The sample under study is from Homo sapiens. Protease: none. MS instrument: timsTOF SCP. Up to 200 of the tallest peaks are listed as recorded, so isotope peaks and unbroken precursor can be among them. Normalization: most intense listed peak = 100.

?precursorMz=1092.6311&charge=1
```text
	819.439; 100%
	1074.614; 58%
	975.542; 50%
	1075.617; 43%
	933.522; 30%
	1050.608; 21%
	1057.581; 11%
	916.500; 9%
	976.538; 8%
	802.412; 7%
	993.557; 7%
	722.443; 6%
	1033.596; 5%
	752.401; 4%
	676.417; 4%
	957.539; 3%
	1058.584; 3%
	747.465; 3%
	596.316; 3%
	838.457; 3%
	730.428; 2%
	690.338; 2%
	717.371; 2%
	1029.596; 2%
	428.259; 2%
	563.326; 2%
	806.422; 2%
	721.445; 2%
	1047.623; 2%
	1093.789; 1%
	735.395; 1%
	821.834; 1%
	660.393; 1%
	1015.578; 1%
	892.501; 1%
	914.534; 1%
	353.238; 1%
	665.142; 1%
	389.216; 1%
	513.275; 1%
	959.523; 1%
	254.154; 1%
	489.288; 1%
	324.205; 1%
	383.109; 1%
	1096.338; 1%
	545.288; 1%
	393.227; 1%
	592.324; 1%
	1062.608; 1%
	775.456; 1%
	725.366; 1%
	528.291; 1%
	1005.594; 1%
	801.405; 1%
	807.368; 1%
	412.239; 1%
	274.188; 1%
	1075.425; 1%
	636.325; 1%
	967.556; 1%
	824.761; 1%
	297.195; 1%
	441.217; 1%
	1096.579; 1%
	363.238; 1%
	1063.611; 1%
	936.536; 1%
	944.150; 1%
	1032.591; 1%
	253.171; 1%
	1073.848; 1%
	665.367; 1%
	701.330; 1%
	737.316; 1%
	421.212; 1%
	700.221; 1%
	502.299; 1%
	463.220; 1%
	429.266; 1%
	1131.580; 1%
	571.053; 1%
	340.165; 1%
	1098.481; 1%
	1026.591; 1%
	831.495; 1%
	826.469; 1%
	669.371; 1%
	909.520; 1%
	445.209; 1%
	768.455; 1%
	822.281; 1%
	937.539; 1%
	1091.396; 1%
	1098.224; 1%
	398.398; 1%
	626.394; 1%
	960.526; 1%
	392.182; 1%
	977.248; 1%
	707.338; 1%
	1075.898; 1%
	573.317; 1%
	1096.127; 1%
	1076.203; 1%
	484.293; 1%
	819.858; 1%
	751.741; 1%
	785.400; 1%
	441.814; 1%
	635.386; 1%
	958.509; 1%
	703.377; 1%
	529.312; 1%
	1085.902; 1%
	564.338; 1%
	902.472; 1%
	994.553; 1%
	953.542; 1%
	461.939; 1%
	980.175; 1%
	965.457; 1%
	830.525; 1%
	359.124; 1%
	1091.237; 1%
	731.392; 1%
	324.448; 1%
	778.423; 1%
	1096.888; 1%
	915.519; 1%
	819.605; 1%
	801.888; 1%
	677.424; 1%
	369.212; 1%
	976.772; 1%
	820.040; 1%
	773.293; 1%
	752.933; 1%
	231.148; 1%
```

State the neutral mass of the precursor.
Take the m/z, subtract 1.00728, multiply what remains by 1, and you get 1091.624 Da.

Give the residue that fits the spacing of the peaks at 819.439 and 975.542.
Peak-to-peak difference 156.103; matches arginine (R), residue mass 156.101.

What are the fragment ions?
274.188 [y2], 389.216 [y3], 502.299 [y4], 665.367 [y5], 752.401 [y6], 428.259 [b4], 819.439 [b7], 975.542 [b8], 484.293 [y4-H2O], 573.317 [b5-H2O], 802.412 [b7-NH3], 957.539 [b8-H2O], 958.509 [b8-NH3], 1074.614 [parent-H2O], 392.182 [int YLD], 429.266 [b4 isotope], 976.538 [b8 isotope], 1075.617 [parent-H2O isotope]

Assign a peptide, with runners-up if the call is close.
RLASYLDRV
Assignment confidence: 99%

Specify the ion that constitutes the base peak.
At m/z 819.439: b7, corresponding to the first 7 residues (RLASYLD), charge 1+.